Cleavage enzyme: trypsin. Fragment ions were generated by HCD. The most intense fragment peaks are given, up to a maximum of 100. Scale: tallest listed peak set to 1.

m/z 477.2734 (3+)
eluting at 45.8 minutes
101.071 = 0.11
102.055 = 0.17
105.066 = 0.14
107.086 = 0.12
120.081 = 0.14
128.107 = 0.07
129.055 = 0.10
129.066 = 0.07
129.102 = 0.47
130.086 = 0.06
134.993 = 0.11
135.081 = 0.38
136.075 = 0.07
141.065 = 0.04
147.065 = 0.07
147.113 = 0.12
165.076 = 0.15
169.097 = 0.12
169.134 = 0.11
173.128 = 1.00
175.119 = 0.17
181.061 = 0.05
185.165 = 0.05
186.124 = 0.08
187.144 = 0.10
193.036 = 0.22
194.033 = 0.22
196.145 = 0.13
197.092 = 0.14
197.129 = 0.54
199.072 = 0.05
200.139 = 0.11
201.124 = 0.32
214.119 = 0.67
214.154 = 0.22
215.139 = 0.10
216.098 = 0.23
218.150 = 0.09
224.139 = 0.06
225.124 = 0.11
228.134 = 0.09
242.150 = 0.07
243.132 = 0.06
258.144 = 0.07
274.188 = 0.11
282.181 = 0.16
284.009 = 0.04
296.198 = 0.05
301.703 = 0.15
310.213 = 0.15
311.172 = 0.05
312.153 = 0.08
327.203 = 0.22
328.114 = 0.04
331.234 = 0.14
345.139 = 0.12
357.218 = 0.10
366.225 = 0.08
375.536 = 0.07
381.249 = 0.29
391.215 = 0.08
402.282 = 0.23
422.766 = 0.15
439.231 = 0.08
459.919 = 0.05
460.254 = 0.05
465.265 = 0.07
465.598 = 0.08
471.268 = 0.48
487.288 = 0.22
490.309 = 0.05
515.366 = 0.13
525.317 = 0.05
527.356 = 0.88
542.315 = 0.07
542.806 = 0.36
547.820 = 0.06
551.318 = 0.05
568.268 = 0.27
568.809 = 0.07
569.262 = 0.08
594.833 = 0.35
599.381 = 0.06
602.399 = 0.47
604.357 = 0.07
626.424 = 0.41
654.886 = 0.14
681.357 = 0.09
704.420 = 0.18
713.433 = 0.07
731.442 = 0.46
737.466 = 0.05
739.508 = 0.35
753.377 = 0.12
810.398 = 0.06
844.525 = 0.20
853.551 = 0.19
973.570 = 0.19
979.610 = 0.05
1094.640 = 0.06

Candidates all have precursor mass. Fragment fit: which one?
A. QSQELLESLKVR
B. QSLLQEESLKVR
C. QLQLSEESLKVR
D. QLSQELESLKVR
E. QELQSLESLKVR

Candidate D.

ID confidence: secure, 99%
Peak annotations: 175.119 is y(1) | 274.188 is y(2) | 402.282 is y(3) | 515.366 is y(4) | 602.399 is y(5) | 301.703 is y(5)^2+ | 731.442 is y(6) | 366.225 is y(6)^2+ | 844.525 is y(7) | 422.766 is y(7)^2+ | 973.570 is y(8) | 487.288 is y(8)^2+ | 551.318 is y(9)^2+ | 594.833 is y(10)^2+ | 242.150 is b(2) | 713.433 is y(6)-H2O | 357.218 is y(6)-H2O^2+ | 542.315 is y(9)-H2O^2+ | 542.806 is y(9)-NH3^2+ | 224.139 is b(2)-H2O | 225.124 is b(2)-NH3 | 311.172 is b(3)-H2O | 312.153 is b(3)-NH3 | 439.231 is b(4)-H2O | 568.268 is b(5)-H2O | 569.262 is b(5)-NH3 | 681.357 is b(6)-H2O | 810.398 is b(7)-H2O | 101.071 is a(1) | 214.154 is a(2) | 471.268 is parent-H2O^3+ | 345.139 is internal SQE | 102.055 is Imm-E
Likely also present: VNIVPVIAK, 2+, precursor 476.81. Ions: 147.113 is y(1) | 214.119 is b(2) | 218.150 is y(2) | 327.203 is b(3) | 331.234 is y(3) | 527.356 is y(5) | 626.424 is y(6) | 739.508 is y(7) | 853.551 is y(8)